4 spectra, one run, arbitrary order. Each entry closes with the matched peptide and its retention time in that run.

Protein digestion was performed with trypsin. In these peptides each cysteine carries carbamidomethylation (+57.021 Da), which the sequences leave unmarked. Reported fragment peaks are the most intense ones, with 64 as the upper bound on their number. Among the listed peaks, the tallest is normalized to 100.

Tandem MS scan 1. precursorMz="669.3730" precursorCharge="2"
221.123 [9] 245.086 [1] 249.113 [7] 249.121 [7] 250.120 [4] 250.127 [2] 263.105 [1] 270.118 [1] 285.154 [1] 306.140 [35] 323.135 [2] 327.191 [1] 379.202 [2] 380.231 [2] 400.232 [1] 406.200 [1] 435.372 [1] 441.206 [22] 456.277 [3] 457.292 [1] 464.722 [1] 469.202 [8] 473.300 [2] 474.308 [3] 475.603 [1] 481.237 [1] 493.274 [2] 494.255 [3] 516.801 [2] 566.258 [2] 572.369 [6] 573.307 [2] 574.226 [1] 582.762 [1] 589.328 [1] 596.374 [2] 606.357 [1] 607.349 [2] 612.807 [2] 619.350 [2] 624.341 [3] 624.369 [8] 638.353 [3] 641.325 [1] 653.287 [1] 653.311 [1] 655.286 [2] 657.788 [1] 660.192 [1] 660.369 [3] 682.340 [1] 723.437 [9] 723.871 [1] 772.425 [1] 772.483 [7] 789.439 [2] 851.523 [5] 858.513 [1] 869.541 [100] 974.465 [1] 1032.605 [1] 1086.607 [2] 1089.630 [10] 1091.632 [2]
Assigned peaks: {"473.300": "y4", "572.369": "y5 +V", "772.483": "y7 +SI", "869.541": "y8 +P", "1032.605": "y9 +Y", "516.801": "y9++", "1089.630": "y10 +G", "249.121": "b2 +TF", "306.140": "b3 +G", "469.202": "b4 +Y", "566.258": "b5 +P", "653.287": "b6 +S", "456.277": "y4-NH3", "851.523": "y8-H2O", "221.123": "a2", "441.206": "a4", "660.369": "precursor-H2O++", "624.369": "internal PSIVNL"}
Peptide matches: {"TFGYPSIVNLVK": "very strong, 99%"}
tR = 68.1 min

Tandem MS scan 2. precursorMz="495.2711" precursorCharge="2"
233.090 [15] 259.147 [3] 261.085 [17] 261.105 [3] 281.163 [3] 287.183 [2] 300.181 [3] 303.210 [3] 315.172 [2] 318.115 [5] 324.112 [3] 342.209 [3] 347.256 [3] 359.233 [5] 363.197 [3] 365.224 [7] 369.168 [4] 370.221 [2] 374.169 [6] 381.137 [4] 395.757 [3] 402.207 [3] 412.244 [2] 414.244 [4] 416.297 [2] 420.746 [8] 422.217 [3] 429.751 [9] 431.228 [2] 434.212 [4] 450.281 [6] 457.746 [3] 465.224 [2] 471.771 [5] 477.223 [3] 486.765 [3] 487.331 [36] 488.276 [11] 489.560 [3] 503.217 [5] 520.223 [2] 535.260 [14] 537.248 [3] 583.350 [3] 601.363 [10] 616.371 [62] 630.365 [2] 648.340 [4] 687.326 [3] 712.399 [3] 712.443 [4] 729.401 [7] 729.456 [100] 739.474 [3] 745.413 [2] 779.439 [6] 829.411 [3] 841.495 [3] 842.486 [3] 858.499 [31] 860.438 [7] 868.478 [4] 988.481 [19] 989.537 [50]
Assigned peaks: {"303.210": "y2 +RK", "416.297": "y3 +L", "487.331": "y4 +A", "616.371": "y5 +E", "729.456": "y6 +L", "365.224": "y6++", "858.499": "y7 +E", "429.751": "y7++", "261.085": "b2 +ME", "374.169": "b3 +L", "503.217": "b4 +E", "687.326": "b6 +AL", "422.217": "b7++ +R", "300.181": "y5-NH3++", "712.443": "y6-NH3", "420.746": "y7-H2O++", "233.090": "a2", "486.765": "precursor-NH3++", "989.537": "precursor"}
Peptide matches: {"MELEALRK": "very strong, 99%"}
tR = 14.9 min

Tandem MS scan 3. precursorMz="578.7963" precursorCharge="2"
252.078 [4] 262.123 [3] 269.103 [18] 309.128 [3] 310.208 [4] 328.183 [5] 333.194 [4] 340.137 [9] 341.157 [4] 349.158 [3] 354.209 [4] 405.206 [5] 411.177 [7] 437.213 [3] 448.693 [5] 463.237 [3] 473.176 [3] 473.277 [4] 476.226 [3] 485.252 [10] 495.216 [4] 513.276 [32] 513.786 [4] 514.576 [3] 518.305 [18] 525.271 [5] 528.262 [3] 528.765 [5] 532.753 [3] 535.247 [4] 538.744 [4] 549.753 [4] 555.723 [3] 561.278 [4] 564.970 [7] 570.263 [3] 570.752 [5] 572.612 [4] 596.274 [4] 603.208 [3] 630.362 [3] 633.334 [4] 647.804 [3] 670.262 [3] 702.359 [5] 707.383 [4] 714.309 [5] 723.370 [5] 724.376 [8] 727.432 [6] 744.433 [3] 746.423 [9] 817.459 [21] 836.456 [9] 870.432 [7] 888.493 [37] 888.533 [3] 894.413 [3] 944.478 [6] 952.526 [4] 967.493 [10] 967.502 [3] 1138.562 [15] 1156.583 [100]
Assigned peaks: {"518.305": "y4", "633.334": "y5 +D", "746.423": "y6 +I", "817.459": "y7 +A", "888.493": "y8 +A", "513.276": "y9++ +H", "269.103": "b2 +MH", "340.137": "b3 +A", "411.177": "b4 +A", "1156.583": "precursor", "328.183": "internal IDV"}
Peptide matches: {"MHAAIDVIMR": "very strong, 99%"}
tR = 33.2 min

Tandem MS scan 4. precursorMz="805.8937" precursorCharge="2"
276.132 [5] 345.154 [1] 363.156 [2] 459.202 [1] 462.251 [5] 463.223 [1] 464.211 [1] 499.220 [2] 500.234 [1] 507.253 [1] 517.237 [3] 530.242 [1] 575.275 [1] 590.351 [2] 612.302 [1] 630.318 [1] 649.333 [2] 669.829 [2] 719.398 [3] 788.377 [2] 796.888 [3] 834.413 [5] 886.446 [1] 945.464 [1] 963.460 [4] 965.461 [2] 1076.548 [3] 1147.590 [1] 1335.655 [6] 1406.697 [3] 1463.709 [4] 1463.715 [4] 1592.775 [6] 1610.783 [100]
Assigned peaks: {"462.251": "y4", "590.351": "y5 +K", "719.398": "y6 +E", "834.413": "y7 +D", "963.460": "y8 +E", "1076.548": "y9 +L", "1147.590": "y10 +A", "1335.655": "y12 +ST", "1406.697": "y13 +A", "1463.715": "y14 +G", "276.132": "b3 +FGA", "464.211": "b5 +ST", "575.275": "b11++", "945.464": "y8-H2O", "345.154": "b4-H2O", "517.237": "b6-H2O", "630.318": "b7-H2O", "796.888": "precursor-H2O++", "1610.783": "precursor"}
Peptide matches: {"FGASTALEDEKDLSK": "very strong, 99%"}
tR = 28.9 min